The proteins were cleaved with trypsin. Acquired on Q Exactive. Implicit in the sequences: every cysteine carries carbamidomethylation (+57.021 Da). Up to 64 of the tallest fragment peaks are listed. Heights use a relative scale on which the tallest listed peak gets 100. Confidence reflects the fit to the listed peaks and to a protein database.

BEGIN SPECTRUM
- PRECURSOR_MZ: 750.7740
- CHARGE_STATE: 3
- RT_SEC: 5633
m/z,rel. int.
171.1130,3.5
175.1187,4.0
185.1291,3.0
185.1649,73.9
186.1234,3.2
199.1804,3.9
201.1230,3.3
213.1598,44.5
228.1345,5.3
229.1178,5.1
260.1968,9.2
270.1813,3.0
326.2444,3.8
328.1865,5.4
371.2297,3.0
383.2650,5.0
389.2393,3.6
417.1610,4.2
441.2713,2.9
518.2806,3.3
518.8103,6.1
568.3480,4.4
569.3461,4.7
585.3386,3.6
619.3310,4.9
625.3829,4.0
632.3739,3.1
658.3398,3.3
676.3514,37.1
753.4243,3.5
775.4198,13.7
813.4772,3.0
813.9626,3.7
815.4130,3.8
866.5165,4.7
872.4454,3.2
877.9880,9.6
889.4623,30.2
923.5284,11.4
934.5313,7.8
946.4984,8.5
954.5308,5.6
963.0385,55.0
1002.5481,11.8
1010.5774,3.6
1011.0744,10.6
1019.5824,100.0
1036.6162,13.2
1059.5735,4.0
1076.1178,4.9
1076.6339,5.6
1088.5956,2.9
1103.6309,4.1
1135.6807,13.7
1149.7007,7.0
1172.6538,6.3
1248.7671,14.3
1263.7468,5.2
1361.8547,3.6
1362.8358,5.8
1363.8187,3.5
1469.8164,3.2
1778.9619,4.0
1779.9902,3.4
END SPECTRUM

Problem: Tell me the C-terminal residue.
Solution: Lysine (K)

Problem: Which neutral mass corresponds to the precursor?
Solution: Neutral mass = 3 × (m/z − 1.00728) = 2249.300 Da.

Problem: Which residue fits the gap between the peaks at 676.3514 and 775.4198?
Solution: Measured gap 99.0684 versus residue mass 99.0684: a match to valine (V).

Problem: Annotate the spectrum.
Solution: 260.1968 is y2 +IK; 389.2393 is y3 +E; 518.2806 is y4 +E; 619.3310 is y5 +T; 676.3514 is y6 +G; 775.4198 is y7 +V; 889.4623 is y8 +N; 1002.5481 is y9 +L; 1172.6538 is y11 +GL; 1469.8164 is y14 +PTV; 877.9880 is y16++ +ER; 934.5313 is y17++ +L; 963.0385 is y18++ +G; 1019.5824 is y19++ +L; 1076.1178 is y20++ +I; 213.1598 is b2 +VI; 326.2444 is b3 +L; 383.2650 is b4 +G; 1135.6807 is b11; 568.3480 is b11++; 1248.7671 is b12 +L; 1361.8547 is b13 +L; 371.2297 is y3-H2O; 658.3398 is y6-H2O; 872.4454 is y8-NH3; 954.5308 is y18-NH3++; 1010.5774 is y19-H2O++; 1011.0744 is y19-NH3++; 185.1649 is a2; 171.1130 is internal-LG; 201.1230 is internal-TV; 228.1345 is internal-LN; 270.1813 is internal-VGL; 417.1610 is internal-GTEE

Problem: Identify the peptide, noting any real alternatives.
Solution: VILGLERPTVGLLNVGTEEIK
Assignment confidence: 99%